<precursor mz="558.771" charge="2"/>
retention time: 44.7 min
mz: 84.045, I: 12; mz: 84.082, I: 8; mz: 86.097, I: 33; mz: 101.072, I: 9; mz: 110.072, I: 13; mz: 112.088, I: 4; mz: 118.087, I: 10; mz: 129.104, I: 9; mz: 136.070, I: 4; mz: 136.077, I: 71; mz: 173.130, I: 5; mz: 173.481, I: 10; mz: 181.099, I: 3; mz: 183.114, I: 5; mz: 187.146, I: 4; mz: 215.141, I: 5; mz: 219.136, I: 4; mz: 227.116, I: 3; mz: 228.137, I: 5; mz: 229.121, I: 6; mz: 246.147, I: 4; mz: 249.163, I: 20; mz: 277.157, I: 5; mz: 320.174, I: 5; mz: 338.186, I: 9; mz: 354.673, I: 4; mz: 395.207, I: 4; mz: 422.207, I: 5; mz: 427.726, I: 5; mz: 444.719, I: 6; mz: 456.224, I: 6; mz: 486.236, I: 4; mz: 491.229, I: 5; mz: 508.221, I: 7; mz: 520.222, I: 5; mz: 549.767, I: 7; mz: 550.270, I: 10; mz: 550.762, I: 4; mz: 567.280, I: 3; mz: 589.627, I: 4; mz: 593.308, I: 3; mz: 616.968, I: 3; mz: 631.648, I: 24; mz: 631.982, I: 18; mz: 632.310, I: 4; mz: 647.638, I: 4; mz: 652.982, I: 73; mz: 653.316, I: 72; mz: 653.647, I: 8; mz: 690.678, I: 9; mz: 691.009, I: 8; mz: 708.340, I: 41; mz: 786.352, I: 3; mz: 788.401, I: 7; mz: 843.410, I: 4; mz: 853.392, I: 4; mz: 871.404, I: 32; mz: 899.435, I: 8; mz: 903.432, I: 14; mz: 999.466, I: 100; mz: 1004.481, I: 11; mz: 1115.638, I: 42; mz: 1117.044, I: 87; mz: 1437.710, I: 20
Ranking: {"SIHGPTDYQV": "99%"}
Modifications: none; Formula: C49H73N13O17; Theoretical neutral mass: 1115.5247 Da; Intensity explained: 41%; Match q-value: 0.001; Order taken from the database: S1-H3, P5-T6
Ions assigned: 84.045 imm. Q-17; 86.097 imm. L/I; 101.072 imm. Q; 110.072 imm. H; 118.087 y(1); 136.077 imm. Y; 173.130 a(2); 183.114 b(2)-18; 228.137 y(2)-18; 229.121 y(2)-17; 246.147 y(2); 320.174 b(3)-18; 338.186 b(3); 354.673 b(7)(2+); 395.207 b(4); 491.229 b(9)-18(2+); 549.767 p-18(2+); 593.308 b(6); 708.340 b(7); 843.410 a(8); 853.392 b(8)-18; 871.404 b(8); 999.466 b(9)
Probably mixed in: ITDSRYYTV/2 at m/z 559.28, with 215.141 b(2); 219.136 y(2); 788.401 y(6); 899.435 b(7); 903.432 y(7); 1004.481 y(8)

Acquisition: The analysed material came from Homo sapiens. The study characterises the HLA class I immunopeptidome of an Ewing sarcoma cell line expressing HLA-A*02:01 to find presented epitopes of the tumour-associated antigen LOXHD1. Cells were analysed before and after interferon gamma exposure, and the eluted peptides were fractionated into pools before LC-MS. The sample: run type: fraction series; strain: SK-N-MC expressing HLA-A*02:01; material: cells; health: Ewing sarcoma; treatment: untreated; extract: HLA class I peptides (bb7.2 immunoprecipitation); fraction: 5. Protease digestion: not performed. The peptides were measured on Orbitrap Fusion.